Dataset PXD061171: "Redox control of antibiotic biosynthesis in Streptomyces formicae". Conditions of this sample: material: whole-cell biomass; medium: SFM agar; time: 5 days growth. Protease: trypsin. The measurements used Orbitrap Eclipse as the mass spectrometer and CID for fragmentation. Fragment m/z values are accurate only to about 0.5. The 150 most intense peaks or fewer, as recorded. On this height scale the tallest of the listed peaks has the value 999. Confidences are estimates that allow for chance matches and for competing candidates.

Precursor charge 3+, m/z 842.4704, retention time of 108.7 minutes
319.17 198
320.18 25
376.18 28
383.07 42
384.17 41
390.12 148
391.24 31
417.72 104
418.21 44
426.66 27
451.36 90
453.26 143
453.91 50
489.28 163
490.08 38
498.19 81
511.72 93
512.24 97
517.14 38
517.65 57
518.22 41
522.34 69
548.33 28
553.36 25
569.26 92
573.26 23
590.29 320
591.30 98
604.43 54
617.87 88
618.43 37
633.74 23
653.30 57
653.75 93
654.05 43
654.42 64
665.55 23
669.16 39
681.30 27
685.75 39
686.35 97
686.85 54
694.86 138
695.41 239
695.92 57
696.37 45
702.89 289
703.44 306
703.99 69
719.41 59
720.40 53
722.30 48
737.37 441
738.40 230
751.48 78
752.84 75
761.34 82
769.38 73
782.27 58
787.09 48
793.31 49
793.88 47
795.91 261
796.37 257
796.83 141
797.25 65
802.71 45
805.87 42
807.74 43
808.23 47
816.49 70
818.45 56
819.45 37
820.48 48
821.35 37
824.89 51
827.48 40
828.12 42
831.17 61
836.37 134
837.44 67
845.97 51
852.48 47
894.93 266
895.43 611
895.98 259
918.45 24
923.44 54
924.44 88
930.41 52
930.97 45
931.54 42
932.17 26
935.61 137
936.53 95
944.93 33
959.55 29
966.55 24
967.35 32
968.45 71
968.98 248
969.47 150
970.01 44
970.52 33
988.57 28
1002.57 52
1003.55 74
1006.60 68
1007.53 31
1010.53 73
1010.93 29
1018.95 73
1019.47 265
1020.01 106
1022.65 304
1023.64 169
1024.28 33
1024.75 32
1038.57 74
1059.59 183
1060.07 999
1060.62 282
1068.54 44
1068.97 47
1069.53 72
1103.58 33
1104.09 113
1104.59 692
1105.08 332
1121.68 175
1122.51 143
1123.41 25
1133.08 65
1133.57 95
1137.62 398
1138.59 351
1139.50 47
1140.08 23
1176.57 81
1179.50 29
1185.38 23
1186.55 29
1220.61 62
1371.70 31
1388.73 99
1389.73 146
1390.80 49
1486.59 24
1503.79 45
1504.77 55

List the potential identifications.
[TMTpro]-VISFTAVDPAVDAVVFTVAGSR (0.99)

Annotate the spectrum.
  1060.07 b_18-H2O²⁺
  1104.59 b_19²⁺
  895.43 b_15²⁺
  737.37 y_7
  1137.62 b_8
  1138.59 b_8 iso1
  590.29 y_6
  1022.65 b_7
  702.89 b_11²⁺
  1019.47 b_17²⁺
  795.91 b_13²⁺
  968.98 b_16²⁺
  738.40 y_7 iso1
  319.17 y_3
  1121.68 y_11
  1023.64 b_7 iso1
  489.28 y_5
  390.12 y_4
  1122.51 y_11 iso1
  694.86 y_14²⁺
  935.61 y_9
  836.37 y_8
  1388.73 y_14
  591.30 y_6 iso1
  936.53 y_9 iso1
  617.87 b_9²⁺
  1176.57 b_21²⁺
  751.48 b_4
  1006.60 y_10
  1220.61 y_12
  719.41 y_7-H2O
  818.45 y_8-H2O
  604.43 b_3
  852.48 b_5
  1503.79 y_15
  490.08 y_5 iso1
  1007.53 y_10 iso1
  391.24 y_4 iso1
  988.57 y_10-H2O

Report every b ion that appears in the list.
b3, b4, b5, b7, b8, b9, b11, b13, b15, b16, b17, b19 and b21.

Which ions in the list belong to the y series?
y3, y4, y5, y6, y7, y8, y9, y10, y11, y12, y14 and y15.

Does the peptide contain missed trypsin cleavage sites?
None.

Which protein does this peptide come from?
DNA topoisomerase (ATP-hydrolyzing) (KY5_5972c, A0A291QGQ2), residues 708 to 729.